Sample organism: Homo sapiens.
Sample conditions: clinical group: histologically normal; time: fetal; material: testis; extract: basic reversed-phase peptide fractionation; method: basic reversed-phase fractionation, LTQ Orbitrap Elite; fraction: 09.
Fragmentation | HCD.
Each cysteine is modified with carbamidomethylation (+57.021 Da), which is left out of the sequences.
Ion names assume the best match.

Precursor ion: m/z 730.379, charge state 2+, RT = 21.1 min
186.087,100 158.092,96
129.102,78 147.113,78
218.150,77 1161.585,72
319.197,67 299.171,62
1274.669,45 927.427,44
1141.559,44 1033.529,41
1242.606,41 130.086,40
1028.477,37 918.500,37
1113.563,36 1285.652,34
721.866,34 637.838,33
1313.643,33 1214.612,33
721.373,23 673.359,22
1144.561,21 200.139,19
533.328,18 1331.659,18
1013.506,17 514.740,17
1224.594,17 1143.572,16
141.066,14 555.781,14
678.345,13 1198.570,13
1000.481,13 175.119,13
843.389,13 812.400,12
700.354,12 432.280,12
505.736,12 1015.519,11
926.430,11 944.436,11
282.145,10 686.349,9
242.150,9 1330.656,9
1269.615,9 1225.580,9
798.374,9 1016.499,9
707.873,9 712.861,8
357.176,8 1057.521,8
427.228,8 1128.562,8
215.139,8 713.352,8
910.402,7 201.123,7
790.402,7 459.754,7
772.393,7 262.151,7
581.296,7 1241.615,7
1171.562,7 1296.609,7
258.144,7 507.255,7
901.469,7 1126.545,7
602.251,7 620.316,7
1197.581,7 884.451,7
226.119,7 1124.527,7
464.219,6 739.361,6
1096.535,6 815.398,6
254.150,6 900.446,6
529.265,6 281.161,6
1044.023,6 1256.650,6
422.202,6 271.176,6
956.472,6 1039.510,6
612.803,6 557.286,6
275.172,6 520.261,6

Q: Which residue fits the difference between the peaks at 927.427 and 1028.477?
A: That is a gap of 101.050, so it matches threonine (T) (residue mass 101.048).

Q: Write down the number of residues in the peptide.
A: 13 residues.

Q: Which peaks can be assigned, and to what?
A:
m/z 147.113: y1
m/z 218.150: y2
m/z 319.197: y3
m/z 432.280: y4
m/z 533.328: y5
m/z 918.500: y8
m/z 459.754: y8^2+
m/z 1033.529: y9
m/z 1161.585: y10
m/z 581.296: y10^2+
m/z 1274.669: y11
m/z 637.838: y11^2+
m/z 673.359: y12^2+
m/z 186.087: b2
m/z 299.171: b3
m/z 427.228: b4
m/z 812.400: b7
m/z 927.427: b8
m/z 464.219: b8^2+
m/z 1028.477: b9
m/z 514.740: b9^2+
m/z 1141.559: b10
m/z 1242.606: b11
m/z 1313.643: b12
m/z 129.102: y1-H2O
m/z 130.086: y1-NH3
m/z 200.139: y2-H2O
m/z 201.123: y2-NH3
m/z 901.469: y8-NH3
m/z 1015.519: y9-H2O
m/z 1016.499: y9-NH3
m/z 1143.572: y10-H2O
m/z 1144.561: y10-NH3
m/z 1256.650: y11-H2O
m/z 281.161: b3-H2O
m/z 282.145: b3-NH3
m/z 910.402: b8-NH3
m/z 505.736: b9-H2O^2+
m/z 1124.527: b10-NH3
m/z 1224.594: b11-H2O
m/z 1225.580: b11-NH3
m/z 612.803: b11-H2O^2+
m/z 1296.609: b12-NH3
m/z 158.092: a2
m/z 271.176: a3
m/z 1000.481: a9
m/z 1113.563: a10
m/z 1214.612: a11
m/z 1285.652: a12
m/z 721.373: precursor-H2O^2+
m/z 721.866: precursor-NH3^2+
m/z 215.139: internal TL
m/z 242.150: internal LQ
m/z 357.176: internal LQD

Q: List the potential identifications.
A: NALQDNRDTLTAK (secure)